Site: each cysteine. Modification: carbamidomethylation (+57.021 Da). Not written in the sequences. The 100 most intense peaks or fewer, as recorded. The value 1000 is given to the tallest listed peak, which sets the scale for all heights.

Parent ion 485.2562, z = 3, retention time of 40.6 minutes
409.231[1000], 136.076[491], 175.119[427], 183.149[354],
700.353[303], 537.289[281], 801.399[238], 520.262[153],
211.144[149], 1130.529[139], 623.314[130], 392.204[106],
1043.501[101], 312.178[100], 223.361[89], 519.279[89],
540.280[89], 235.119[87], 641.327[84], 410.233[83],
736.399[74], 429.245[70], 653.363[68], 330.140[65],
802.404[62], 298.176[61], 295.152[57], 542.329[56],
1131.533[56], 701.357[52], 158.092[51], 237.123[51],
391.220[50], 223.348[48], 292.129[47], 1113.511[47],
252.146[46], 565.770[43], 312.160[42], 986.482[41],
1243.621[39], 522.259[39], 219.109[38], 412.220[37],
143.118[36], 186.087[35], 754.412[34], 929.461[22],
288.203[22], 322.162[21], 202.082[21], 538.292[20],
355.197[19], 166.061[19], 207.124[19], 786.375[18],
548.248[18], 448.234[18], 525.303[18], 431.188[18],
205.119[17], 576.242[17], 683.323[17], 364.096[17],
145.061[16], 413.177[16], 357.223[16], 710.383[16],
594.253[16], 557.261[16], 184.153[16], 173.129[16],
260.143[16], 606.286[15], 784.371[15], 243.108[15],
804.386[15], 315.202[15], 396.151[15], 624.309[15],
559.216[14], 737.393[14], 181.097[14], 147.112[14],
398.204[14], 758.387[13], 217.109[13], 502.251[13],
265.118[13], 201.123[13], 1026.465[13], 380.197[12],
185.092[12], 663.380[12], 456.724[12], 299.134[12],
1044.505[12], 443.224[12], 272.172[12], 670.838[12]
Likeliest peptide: IPLSGGQTYQPHR
Assignment confidence: high, 99%
Also possible: none found
Molecular formula: C64H100N20O19 | Precursor mass error: -0.4 ppm | Organism: Cajanus cajan
Peak identities: 175.12 [y1]; 312.18 [y2]; 409.23 [y3]; 205.12 [y3++]; 537.29 [y4]; 700.35 [y5]; 801.40 [y6]; 929.46 [y7]; 986.48 [y8]; 1043.50 [y9]; 522.26 [y9++]; 1130.53 [y10]; 565.77 [y10++]; 1243.62 [y11]; 670.84 [y12++]; 211.14 [b2]; 525.30 [b6]; 653.36 [b7]; 754.41 [b8]; 158.09 [y1-NH3]; 295.15 [y2-NH3]; 391.22 [y3-H2O]; 392.20 [y3-NH3]; 519.28 [y4-H2O]; 520.26 [y4-NH3]; 683.32 [y5-NH3]; 784.37 [y6-NH3]; 456.72 [y7-NH3++]; 1026.47 [y9-NH3]; 1113.51 [y10-NH3]; 557.26 [y10-NH3++]; 736.40 [b8-H2O]; 183.15 [a2]; 145.06 [int. SG]; 173.13 [int. LS-CO]; 186.09 [int. GQ]; 201.12 [int. LS]; 202.08 [int. SGG]; 207.12 [int. PH-CO]; 235.12 [int. PH]; 237.12 [int. TY-CO]; 243.11 [int. GGQ]; 265.12 [int. TY]; 292.13 [int. YQ]; 298.18 [int. PLS]; 330.14 [int. SGGQ]; 355.20 [int. PLSG]; 412.22 [int. PLSGG]; 540.28 [int. PLSGGQ]; 136.08 [imm. Y]; 184.15 [a2 13C]; 410.23 [y3 13C]; 538.29 [y4 13C]; 701.36 [y5 13C]; 802.40 [y6 13C]; 1044.51 [y9 13C]; 1131.53 [y10 13C]

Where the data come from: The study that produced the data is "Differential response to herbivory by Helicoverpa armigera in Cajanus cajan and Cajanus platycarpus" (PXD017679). Sampled organism(s): Cajanus cajan. Sample details: material: leaf. Protein digestion was performed with trypsin. Recorded on Q Exactive HF.